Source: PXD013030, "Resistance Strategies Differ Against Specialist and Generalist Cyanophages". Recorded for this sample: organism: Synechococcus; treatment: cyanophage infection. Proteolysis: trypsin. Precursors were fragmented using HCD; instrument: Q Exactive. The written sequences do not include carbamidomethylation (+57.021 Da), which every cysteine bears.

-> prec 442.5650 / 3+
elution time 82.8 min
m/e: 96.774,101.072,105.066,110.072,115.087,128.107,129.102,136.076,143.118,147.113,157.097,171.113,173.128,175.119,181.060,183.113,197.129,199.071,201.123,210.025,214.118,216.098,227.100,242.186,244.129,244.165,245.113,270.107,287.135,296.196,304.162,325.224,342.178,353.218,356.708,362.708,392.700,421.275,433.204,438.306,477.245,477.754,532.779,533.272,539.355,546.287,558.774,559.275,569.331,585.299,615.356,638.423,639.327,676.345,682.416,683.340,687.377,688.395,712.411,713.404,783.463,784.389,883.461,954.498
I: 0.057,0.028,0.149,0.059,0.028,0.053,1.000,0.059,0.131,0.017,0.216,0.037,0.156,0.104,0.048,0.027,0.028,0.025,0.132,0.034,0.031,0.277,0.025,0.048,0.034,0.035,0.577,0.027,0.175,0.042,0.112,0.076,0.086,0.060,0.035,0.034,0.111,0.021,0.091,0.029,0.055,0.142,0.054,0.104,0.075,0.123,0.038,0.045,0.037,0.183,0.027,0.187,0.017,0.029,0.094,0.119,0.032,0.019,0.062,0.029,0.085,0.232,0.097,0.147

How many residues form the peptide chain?
Its length is 12 residues.

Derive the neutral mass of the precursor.
1324.673 Da; that is (m/z − 1.00728) times 3.

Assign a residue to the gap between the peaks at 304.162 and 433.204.
The two peaks differ by 129.042; this matches glutamate (E), residue mass 129.043.

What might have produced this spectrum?
GVSQAVTHIEER
Certainty: confident

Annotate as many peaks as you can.
101.072 is imm(Q), 110.072 is imm(H), 129.102 is a2+, 143.118 is AV-CO internal, 157.097 is b2+, 171.113 is AV internal, 173.128 is VT-CO internal, 175.119 is y1+, 183.113 is VT-H2O internal, 201.123 is VT internal, 216.098 is SQ internal, 244.129 is b3+, 287.135 is y2-NH3+, 304.162 is y2+, 342.178 is y5++, 392.700 is y6++, 433.204 is y3+, 477.754 is y8++, 532.779 is y9-H2O++, 533.272 is y9-NH3++, 546.287 is y4+, 585.299 is y10++, 683.340 is y5+, 784.389 is y6+, 883.461 is y7+, 954.498 is y8+

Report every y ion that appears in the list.
y1, y2, y3, y4, y5, y6, y7, y8 and y10.

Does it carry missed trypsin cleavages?
None present.

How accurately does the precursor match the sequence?
theoretical_mz=442.5651; error=-0.3 ppm.

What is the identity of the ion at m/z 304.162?
m/z 304.162 is identified as y2+, representing the last 2 residues (ER), charge 1+.